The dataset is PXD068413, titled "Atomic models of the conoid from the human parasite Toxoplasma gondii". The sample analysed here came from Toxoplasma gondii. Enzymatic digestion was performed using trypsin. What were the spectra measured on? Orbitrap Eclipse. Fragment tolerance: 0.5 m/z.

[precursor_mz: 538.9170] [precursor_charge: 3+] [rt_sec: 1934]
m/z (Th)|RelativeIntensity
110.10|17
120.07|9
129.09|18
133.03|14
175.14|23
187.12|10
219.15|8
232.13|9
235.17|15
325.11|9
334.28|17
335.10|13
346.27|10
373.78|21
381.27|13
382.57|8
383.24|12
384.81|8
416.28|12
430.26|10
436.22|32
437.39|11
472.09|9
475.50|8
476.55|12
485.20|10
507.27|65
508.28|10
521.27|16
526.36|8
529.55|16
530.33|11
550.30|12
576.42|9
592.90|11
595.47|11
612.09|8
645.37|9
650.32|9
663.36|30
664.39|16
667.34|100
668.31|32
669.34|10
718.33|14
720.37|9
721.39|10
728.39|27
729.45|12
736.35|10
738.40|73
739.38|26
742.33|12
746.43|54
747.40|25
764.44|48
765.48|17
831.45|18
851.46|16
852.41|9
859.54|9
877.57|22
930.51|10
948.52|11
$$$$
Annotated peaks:
175.14,y1 +R
436.22,y3 +TC[Carbamidomethyl]
507.27,y4 +A
667.34,y5 +C[Carbamidomethyl]
334.28,y5 2+
738.40,y6 +A
851.46,y7 +L
235.17,b2 +HP
550.30,b5 +EEG
663.36,b6 +L
764.44,b7 +T
877.57,b8 +L
948.52,b9 +A
650.32,y5-NH3
720.37,y6-H2O
645.37,b6-H2O
746.43,b7-H2O
373.78,b7-H2O 2+
930.51,b9-H2O
110.10,immonium H
437.39,y3 iso1
508.28,y4 iso1
664.39,b6 iso1
668.31,y5 iso1
747.40,b7-H2O iso1
765.48,b7 iso1
852.41,y7 iso1
Peptide call: HPEEGLTLAC[Carbamidomethyl]ATC[Carbamidomethyl]R 99%
Mods: carbamidomethylation on C10 and carbamidomethylation on C13 | Theoretical neutral mass: 1613.7290 Da | Bonds covered: 9 of 13 | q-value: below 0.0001 | Protein match: B-box zinc finger domain-containing protein (TGME49_271880, S8EYN4) | Species: Toxoplasma gondii | Order not shown by the fragments: H1-P2, E3-G5, T12-C13